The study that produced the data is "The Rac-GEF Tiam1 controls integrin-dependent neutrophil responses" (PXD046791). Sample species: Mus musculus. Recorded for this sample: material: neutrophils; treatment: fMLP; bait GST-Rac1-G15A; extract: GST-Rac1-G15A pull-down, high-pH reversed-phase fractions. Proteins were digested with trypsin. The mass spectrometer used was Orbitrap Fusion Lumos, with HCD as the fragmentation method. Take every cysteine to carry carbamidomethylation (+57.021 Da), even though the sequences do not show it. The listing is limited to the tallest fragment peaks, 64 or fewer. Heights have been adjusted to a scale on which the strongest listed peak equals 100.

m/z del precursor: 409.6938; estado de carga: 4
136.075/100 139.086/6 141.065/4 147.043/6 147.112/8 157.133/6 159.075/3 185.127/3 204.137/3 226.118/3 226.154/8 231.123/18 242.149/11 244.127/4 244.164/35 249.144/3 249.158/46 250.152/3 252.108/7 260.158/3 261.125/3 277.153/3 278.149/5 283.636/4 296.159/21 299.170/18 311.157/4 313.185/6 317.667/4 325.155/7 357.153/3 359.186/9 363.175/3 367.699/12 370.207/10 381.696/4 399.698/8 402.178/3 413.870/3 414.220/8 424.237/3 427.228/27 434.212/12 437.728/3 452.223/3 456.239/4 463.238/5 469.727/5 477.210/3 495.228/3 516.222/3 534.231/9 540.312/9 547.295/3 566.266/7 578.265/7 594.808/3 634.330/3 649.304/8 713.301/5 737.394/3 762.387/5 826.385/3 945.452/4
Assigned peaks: 136.075 (imm Y), 249.158 (a2), 296.159 (b5 2+), 242.149 (y2-H2O), 534.231 (y5), 147.112 (y1), 495.228 (b8 2+), 477.210 (y4), 452.223 (int(ADKH)), 260.158 (y2), 402.178 (y3-H2O), 277.153 (b2)
Possible sequences:
* YIADKHNM[Oxidation]LGGCP[Oxidation]K | favoured